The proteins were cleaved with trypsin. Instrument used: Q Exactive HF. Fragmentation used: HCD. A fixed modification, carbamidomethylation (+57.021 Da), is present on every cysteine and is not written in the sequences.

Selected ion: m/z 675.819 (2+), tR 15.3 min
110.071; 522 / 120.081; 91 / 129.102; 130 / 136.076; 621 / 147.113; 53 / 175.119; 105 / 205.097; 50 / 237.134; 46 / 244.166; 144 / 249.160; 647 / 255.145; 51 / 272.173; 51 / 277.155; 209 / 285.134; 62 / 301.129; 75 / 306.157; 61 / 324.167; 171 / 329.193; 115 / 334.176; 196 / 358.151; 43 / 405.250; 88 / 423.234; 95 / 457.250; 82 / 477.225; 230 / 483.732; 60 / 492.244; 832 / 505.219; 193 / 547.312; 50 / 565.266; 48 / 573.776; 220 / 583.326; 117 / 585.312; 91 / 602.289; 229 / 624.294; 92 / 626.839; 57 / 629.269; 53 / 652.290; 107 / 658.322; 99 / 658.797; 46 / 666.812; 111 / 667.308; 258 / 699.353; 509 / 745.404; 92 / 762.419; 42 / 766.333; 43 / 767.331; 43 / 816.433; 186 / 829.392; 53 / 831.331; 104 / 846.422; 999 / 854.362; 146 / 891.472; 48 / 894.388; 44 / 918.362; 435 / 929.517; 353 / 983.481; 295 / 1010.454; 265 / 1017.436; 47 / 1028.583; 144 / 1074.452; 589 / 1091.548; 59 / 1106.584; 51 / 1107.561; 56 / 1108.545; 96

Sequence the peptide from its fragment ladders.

The precursor appears at m/z 675.819 with charge 2+; its neutral mass is 1349.623 Da.

Beginning at water plus a proton (19.018), read the y ions from the C-terminus:
y1 175.119: +156.101 = R
y2 272.173: +97.054 = P
y3 329.193: +57.020 = G
y4 457.250: +128.057 = Q
y5 585.312: +128.062 = Q
y6 699.353: +114.041 = N
y7 846.422: +147.069 = F
y8 983.481: +137.059 = H
Remaining mass between the last y ion and MH+: 367.15 = residues left unassigned

b ions read from the N-terminal end; the starting point is a proton (1.007):
b2 205.097: +204.090 = a gap that may be F + G (this step gives no order)
b4 505.219: +300.122 = a gap that may be H + Y, or N + W (this step gives no order)
b5 652.290: +147.071 = F
b6 766.333: +114.043 = N
b7 894.388: +128.055 = Q

Given the precursor mass, the b ion at 205.097 and the y ion at 983.481 break bonds that are 163.06 apart: Y

These singly charged ions give only part of the sequence: (204.090 Da)YHFNQQGPR.

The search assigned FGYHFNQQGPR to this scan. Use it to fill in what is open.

- FG: calculated 204.090, observed 204.090
Its calculated mass is 1349.627 Da, and the precursor gives 1349.623.

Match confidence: 99%
Ion assignments:
| m/z | ion |
|---|---|
| 110.071 | H immonium |
| 120.081 | F immonium |
| 136.076 | Y immonium |
| 175.119 | y1+ |
| 205.097 | b2+ |
| 255.145 | y2-NH3+ |
| 272.173 | y2+ |
| 285.134 | internal-HF |
| 301.129 | internal-YH |
| 329.193 | y3+ |
| 358.151 | internal-GYH |
| 457.250 | y4+ |
| 477.225 | a4+ |
| 483.732 | y8-NH3++ |
| 492.244 | y8++ |
| 505.219 | b4+ |
| 565.266 | y9-NH3++ |
| 573.776 | y9++ |
| 585.312 | y5+ |
| 602.289 | y10++ |
| 624.294 | a5+ |
| 652.290 | b5+ |
| 666.812 | precursor-H2O++ |
| 667.308 | precursor-NH3++ |
| 699.353 | y6+ |
| 766.333 | b6+ |
| 829.392 | y7-NH3+ |
| 846.422 | y7+ |
| 894.388 | b7+ |
| 983.481 | y8+ |